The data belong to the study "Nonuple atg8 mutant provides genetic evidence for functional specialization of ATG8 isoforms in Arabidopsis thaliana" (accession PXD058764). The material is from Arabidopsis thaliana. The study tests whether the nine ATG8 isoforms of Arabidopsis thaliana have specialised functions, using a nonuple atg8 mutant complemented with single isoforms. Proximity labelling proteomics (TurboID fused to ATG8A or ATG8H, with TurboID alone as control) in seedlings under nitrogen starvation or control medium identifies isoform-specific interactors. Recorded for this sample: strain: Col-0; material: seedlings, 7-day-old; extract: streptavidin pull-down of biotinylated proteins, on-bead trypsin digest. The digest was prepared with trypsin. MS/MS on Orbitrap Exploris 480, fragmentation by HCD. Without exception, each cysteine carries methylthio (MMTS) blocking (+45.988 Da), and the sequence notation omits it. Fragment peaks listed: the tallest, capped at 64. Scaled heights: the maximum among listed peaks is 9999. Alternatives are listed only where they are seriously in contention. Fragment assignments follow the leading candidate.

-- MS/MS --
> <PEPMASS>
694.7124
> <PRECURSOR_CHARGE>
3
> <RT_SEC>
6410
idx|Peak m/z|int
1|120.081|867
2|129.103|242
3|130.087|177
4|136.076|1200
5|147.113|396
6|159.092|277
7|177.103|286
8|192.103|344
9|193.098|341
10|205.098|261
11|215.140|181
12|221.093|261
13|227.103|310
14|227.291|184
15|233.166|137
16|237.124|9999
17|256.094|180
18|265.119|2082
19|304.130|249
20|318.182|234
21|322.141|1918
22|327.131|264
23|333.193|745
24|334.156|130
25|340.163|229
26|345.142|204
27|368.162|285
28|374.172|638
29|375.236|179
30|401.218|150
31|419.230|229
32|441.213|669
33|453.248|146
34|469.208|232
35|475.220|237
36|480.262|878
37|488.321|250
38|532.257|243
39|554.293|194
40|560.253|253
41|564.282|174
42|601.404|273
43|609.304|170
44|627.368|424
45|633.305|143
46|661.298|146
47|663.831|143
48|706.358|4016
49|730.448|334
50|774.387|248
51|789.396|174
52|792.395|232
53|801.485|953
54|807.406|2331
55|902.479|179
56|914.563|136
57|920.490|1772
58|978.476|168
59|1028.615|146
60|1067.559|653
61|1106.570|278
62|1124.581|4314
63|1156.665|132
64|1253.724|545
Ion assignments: y3 +ISR at 375.236; y4 +I at 488.321; y5 +L at 601.404; y6 +E at 730.448; y7 +A at 801.485; y8 +I at 914.563; y9 +N at 1028.615; y11 +GA at 1156.665; y12 +P at 1253.724; y12 2+ at 627.368; b4 at 345.142; b3-H2O at 256.094; b4-H2O at 327.131
Call: GDTAVAAAATPGANIAELIISR (90%)
Modified residues: none; Share of listed intensity explained: 9%; Protein: Ribonuclease TUDOR 2 (TSN2, Q9FLT0); Location: 493-514; Protein's organism: Arabidopsis thaliana; Precursor neutral mass: 2081.115 Da